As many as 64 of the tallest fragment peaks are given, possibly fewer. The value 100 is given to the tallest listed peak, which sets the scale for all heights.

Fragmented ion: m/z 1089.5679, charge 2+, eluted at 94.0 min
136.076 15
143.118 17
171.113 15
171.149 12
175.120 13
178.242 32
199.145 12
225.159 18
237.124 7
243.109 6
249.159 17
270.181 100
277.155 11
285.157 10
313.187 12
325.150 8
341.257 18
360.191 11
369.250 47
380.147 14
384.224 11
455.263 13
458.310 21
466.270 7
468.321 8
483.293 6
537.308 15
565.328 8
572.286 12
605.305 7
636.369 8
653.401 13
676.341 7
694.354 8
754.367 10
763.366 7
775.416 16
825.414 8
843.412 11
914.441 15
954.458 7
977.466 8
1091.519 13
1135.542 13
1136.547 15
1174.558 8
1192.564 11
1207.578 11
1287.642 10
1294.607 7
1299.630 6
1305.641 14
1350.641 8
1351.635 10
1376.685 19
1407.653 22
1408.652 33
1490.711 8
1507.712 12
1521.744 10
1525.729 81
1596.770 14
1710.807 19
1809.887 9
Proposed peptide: GIVVVNAPEGNTIAAAEHTIAM (confidence 90%)
Modifications: none
Monoisotopic mass: 2177.1151 Da
Matched intensity: 50%
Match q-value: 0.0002
Neutral mass: 2177.121 Da
Order not shown by the fragments: G1-I2, P8-E9, G10-I13, A15-E17, H18-M22
Annotation:
y(5): 572.286
y(8): 843.412
y(9): 914.441
y(13): 1299.630
y(15): 1525.729
y(15)++: 763.366
y(16): 1596.770
y(17): 1710.807
y(18): 1809.887
b(2): 171.113
b(3): 270.181
b(4): 369.250
b(5): 468.321
b(7): 653.401
y(7)-H2O: 754.367
y(15)-H2O: 1507.712
b(6)-NH3: 565.328
b(7)-NH3: 636.369
a(2): 143.118
a(4): 341.257
int VV-CO: 171.149
int VV: 199.145
int VNA: 285.157
int VVN: 313.187
int VVNA: 384.224

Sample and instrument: The analysed material came from Moorella thermoacetica ATCC 39073. Sample conditions: strain: ATCC 39073. Proteolytic enzyme: trypsin. Setup: Orbitrap Fusion Lumos, HCD.